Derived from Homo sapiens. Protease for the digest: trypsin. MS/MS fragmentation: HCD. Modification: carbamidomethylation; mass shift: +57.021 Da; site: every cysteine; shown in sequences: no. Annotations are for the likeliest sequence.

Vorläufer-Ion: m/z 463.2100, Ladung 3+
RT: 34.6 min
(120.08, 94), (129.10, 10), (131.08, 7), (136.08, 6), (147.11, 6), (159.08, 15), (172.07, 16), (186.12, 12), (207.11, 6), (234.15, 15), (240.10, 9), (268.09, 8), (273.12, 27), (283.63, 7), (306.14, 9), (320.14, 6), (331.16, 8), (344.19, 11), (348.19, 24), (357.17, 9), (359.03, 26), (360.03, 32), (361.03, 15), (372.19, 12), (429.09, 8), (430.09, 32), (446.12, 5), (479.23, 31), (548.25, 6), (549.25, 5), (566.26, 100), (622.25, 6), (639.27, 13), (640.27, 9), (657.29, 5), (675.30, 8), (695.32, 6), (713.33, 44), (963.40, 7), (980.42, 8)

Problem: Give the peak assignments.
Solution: 566.26 [y5]; 120.08 [imm F]; 713.33 [y6]; 479.23 [y4]; 273.12 [b3]; 348.19 [y3]; 172.07 [int(GN)]; 234.15 [y2]; 159.08 [b2]; 372.19 [b4]; 344.19 [a4]; 129.10 [y1-H2O]; 357.17 [y6^2+]; 675.30 [b7]; 331.16 [y3-NH3]; 131.08 [a2]; 283.63 [y5^2+]; 147.11 [y1]; 548.25 [y5-H2O]; 695.32 [y6-H2O]; 657.29 [b7-H2O]

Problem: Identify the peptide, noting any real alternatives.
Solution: TGNVSSEFSMNSK
Conf.: 90%
Alternative assignments: none close

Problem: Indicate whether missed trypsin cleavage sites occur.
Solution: Missed cleavages: none.

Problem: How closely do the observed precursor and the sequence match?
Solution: m/z calculated: 463.2101. Resulting error: -0.3 ppm.